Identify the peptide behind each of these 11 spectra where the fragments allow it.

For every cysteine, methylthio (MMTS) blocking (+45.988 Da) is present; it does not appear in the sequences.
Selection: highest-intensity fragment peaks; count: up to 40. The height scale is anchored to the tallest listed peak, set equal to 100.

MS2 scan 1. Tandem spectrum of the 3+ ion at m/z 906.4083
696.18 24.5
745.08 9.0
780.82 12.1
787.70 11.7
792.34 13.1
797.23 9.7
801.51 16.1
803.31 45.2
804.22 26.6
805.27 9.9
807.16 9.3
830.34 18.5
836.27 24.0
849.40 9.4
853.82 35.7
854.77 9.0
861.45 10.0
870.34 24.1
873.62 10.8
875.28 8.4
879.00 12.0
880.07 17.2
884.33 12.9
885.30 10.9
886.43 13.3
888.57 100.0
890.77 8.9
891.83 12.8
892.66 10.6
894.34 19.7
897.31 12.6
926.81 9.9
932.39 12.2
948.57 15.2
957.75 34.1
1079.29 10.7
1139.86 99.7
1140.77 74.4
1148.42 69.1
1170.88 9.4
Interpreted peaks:
  803.31 y7
  932.39 y8
  880.07 y15^2+
  745.08 b14^2+
  957.75 b17^2+
  804.22 y7 isotope
Assignment: AYHEALSVSDITNSCFEPANQM[+15.9949]VK as its M+1 isotope (uncertain, 45%); or AYHEALSVSDITNSCFEP[+15.9949]ANQMVK as its M+1 isotope (outside chance, 15%)
Too few site-determining ions to place the modification firmly.

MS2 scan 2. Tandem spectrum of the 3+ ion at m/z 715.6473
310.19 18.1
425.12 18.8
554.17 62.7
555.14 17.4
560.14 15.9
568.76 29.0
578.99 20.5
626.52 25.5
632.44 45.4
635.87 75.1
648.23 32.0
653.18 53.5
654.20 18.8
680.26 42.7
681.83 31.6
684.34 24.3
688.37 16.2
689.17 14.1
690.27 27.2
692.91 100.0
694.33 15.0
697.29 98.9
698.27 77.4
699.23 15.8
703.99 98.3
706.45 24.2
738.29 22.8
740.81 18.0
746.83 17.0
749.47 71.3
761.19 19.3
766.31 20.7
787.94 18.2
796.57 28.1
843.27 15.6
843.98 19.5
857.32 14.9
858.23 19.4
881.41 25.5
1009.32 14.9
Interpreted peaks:
  310.19 y2
  425.12 y3
  554.17 y4
  653.18 y5
  766.31 y6
  881.41 y7
  1009.32 y8
  578.99 y9^2+
  635.87 y10^2+
  692.91 y11^2+
  749.47 y12^2+
  648.23 b6
  761.19 b7
  568.76 b10^2+
  632.44 b11^2+
  690.27 b12^2+
  746.83 b13^2+
  796.57 b14^2+
  858.23 b8-NH3
  857.32 y14^2+ or b8-H2O
  555.14 y4 isotope
  654.20 y5 isotope
Assignment: TSQN[+0.9840]SELNNM[+15.9949]QDLVEDYK (uncertain, 55%); or TSQ[+0.9840]NSELNNM[+15.9949]QDLVEDYK (uncertain, 40%)
Too few site-determining ions to place the modification firmly.
From protein: Keratin, type II cytoskeletal 2 epidermal (KRT2, P35908)

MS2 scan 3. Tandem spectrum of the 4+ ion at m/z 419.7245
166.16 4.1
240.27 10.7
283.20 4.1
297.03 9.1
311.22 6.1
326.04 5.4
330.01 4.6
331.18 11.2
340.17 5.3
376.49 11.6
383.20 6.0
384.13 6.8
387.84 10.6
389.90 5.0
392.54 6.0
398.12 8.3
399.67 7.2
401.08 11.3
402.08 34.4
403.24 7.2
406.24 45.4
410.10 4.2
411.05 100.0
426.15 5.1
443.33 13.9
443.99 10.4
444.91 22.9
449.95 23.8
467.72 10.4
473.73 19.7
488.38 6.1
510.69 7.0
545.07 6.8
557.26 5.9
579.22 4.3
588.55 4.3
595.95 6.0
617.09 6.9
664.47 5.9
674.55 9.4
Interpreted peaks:
  331.18 y3
  376.49 y7^2+
  444.91 y8^2+
  297.03 y8^3+
  545.07 y10^2+
  617.09 y12^2+
  674.55 y13^2+
  473.73 y14^3+
  240.27 b2-H2O
  311.22 b3-H2O
  426.15 b4-H2O
Assignment: EKAN[+0.9840]GSTVHIGIHPSK (probable, 85%)
Mods: deamidation on N4
Molecular formula: C72H118N22O24
Intensity explained: 24%
From protein: Large ribosomal subunit protein uL24 (rpl-26, Q19869)

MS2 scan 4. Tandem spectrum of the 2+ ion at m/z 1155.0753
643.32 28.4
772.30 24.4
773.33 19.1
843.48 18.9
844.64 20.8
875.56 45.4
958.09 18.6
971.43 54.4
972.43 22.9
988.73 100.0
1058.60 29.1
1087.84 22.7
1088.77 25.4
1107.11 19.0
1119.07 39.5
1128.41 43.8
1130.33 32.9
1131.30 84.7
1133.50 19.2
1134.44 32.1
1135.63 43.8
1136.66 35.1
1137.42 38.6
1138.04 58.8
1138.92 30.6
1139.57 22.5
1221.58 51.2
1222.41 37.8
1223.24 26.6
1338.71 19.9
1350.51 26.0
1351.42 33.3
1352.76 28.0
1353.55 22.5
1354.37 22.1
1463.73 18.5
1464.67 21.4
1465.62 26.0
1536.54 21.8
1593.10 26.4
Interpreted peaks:
  643.32 y5
  772.30 y6
  843.48 y7
  971.43 y8
  1134.44 y9
  1221.58 y10
  1350.51 y11
  1463.73 y12
  1338.71 b12
  972.43 y8 isotope
  1222.41 y10 isotope
Assignment: QVVSSSEQ[+0.9840]LQ[+0.9840]SYQAEIIELR (uncertain, 50%); or QVVSSSEQLQ[+0.9840]SYQ[+0.9840]AEIIELR (outside chance, 15%); or QVVSSSEQ[+0.9840]LQSYQ[+0.9840]AEIIELR (outside chance, 10%); or QVVSSSEQLQ[+0.9840]SYQAEIIELR as its M+1 isotope (outside chance, 5%)

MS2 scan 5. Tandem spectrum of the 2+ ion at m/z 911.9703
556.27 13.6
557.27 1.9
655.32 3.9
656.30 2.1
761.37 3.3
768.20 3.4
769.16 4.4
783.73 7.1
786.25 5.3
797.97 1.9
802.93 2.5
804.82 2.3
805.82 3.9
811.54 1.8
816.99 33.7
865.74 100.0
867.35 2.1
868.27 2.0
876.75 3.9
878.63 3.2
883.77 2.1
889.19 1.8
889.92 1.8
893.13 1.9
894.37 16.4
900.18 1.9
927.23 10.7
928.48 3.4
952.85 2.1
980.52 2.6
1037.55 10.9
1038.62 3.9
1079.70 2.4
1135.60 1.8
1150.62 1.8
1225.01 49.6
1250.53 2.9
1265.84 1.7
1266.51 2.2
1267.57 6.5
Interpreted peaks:
  556.27 y5
  655.32 y6
  980.52 y9
  1037.55 y10
  786.25 b7
  1267.57 b12
  768.20 b7-H2O
  769.16 b7-NH3
  1250.53 b12-NH3
  557.27 y5 isotope
  1038.62 y10 isotope
Assignment: AWEN[+0.9840]GNIGPEVVPVNVK (favoured, 75%); or AWENGN[+0.9840]IGPEVVPVNVK (outside chance, 25%)
Too few site-determining ions to place the modification firmly.
From protein: Acetyl-CoA acetyltransferase homolog, mitochondrial (kat-1, Q22100)

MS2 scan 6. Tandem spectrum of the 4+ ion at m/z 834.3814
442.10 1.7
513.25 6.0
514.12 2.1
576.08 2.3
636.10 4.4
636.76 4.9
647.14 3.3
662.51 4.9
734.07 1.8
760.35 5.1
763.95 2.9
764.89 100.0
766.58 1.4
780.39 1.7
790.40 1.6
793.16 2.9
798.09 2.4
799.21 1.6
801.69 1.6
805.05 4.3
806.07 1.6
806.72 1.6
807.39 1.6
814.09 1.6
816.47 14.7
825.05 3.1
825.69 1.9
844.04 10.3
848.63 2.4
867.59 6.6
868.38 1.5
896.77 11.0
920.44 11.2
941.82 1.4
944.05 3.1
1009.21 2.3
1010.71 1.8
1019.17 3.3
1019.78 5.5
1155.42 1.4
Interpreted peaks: no assignments
Assignment: unassigned

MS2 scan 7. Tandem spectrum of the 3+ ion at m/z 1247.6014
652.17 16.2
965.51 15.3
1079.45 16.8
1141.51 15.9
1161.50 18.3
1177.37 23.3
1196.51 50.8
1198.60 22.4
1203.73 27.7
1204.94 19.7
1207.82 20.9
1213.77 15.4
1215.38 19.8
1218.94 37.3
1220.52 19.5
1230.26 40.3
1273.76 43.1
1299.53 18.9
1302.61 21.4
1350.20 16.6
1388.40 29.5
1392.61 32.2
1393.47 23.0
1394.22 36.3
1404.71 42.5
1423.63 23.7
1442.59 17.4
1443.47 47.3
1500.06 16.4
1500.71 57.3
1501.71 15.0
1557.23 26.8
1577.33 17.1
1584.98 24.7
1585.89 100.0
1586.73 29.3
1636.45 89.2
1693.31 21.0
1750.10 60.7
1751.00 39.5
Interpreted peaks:
  1423.63 y12
  1299.53 y23^2+
  1350.20 y24^2+
  1443.47 y26^2+
  1500.71 y27^2+
  1557.23 y28^2+
  1636.45 y30^2+
  1750.10 y32^2+
  1207.82 b24-H2O^2+
  1585.89 b15 or y29^2+
Assignment: IQDLTGLDVSTAEELQVAN[+0.9840]YGVGGQYEPHFDFAR (outside chance, 25%); or IQDLTGLDVSTAEELQVANYGVGGQYEPHFDFAR as its M+1 isotope (outside chance, 20%); or IQDLTGLDVSTAEELQ[+0.9840]VANYGVGGQYEPHFDFAR (outside chance, 15%)

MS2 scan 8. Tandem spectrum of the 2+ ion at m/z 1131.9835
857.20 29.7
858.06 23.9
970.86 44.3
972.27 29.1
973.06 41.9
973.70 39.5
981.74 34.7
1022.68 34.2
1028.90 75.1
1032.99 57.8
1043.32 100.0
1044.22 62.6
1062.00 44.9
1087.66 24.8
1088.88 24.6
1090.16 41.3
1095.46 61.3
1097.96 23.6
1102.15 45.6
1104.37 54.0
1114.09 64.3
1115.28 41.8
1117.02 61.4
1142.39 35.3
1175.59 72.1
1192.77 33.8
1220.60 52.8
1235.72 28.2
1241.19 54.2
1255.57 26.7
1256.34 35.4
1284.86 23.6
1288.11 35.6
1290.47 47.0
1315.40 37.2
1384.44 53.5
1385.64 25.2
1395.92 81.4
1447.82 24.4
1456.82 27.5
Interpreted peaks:
  857.20 y7
  972.27 y8
  1043.32 y9
  1142.39 y10
  1255.57 y11
  1290.47 b11
  1044.22 y9 isotope
Assignment: EYTEENIQLVADGCCNLQK as its M+1 isotope (favoured, 70%)

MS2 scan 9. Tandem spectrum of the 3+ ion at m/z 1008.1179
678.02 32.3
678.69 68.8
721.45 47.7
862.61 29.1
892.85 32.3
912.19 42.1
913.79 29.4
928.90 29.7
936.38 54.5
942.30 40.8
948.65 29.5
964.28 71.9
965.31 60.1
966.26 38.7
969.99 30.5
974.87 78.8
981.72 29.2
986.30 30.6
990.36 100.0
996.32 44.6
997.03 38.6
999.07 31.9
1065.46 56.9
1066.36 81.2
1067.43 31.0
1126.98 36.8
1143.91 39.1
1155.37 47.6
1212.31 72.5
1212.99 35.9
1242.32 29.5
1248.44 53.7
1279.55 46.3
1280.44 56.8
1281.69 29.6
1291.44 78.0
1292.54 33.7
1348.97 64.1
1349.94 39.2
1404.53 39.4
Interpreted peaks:
  1065.46 y9
  1279.55 y11
  948.65 y17^2+
  1155.37 y20^2+
  1212.99 y21^2+
  1248.44 y22^2+
  1291.44 y23^2+
  1348.97 y24^2+
  942.30 y25^3+
  1242.32 b11
  913.79 b17-H2O^2+
  964.28 b9 or y8
Assignment: TPQNSADCTYN[+0.9840]LSSTLTLTSTQYNSHK (uncertain, 50%); or TPQNSADCTYNLSSTLTLTSTQYN[+0.9840]SHK (outside chance, 20%); or TPQNSADCTYNLSSTLTLTSTQ[+0.9840]YNSHK (outside chance, 10%)
Too few site-determining ions to place the modification firmly.

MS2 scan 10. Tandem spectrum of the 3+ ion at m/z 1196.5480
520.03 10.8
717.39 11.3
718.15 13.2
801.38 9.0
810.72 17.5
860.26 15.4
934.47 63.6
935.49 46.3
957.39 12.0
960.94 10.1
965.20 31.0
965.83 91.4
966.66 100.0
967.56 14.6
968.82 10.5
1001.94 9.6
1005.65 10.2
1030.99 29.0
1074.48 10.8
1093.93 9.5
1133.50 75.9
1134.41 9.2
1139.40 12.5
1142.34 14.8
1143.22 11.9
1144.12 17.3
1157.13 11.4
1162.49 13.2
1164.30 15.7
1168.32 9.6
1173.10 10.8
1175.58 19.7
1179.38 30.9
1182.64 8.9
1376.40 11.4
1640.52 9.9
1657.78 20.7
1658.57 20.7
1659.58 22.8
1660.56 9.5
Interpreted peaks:
  520.03 y6
  810.72 y17^2+
  860.26 y18^2+
  965.83 y20^2+
  1001.94 y21^2+
  1162.49 b10
  934.47 b17^2+
  1376.40 b26^2+
  801.38 y17-H2O^2+
  717.39 y8-NH3 or y15^2+
Assignment: TLLEGEESRM[+15.9949]SGECAPN[+0.9840]VSVSVSTSHTTISGGGSR as its M+2 isotope (uncertain, 45%); or TLLEGEESRM[+15.9949]SGECAPNVSVSVSTSHTTISGGGSR as its M+3 isotope (outside chance, 35%)
Either deamidation, or the instrument picked a heavier isotope.

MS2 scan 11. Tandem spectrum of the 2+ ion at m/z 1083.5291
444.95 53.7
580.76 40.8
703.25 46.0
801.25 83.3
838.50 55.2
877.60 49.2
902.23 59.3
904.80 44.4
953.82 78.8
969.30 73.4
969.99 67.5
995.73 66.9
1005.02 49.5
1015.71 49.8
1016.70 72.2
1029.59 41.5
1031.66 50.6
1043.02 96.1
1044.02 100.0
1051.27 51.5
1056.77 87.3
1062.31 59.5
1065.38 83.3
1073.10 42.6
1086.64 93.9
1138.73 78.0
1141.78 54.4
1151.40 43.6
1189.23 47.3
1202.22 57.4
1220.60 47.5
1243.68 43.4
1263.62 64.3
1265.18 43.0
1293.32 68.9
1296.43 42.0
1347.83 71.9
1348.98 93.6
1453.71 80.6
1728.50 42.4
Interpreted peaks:
  444.95 y4
  801.25 y8
  902.23 y9
  1015.71 y10
  1086.64 y11
Assignment: CEDVETAEGVALTVTGVAQVK as its M+1 isotope (favoured, 80%)

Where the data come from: Organisms in this study: Caenorhabditis elegans and Homo sapiens. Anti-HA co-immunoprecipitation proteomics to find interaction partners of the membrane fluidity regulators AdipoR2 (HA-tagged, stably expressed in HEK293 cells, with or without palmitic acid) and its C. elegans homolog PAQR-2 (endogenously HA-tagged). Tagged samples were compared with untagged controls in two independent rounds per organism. Sample details: material: whole worms; genotype: HA::PAQR-2 (endogenous tag); extract: anti-HA immunoprecipitate; method: Orbitrap Fusion, CID ion trap. Proteolytic enzyme: trypsin. Fragmentation technique: CID. Fragments were measured at unit resolution, so match them within 0.5 m/z.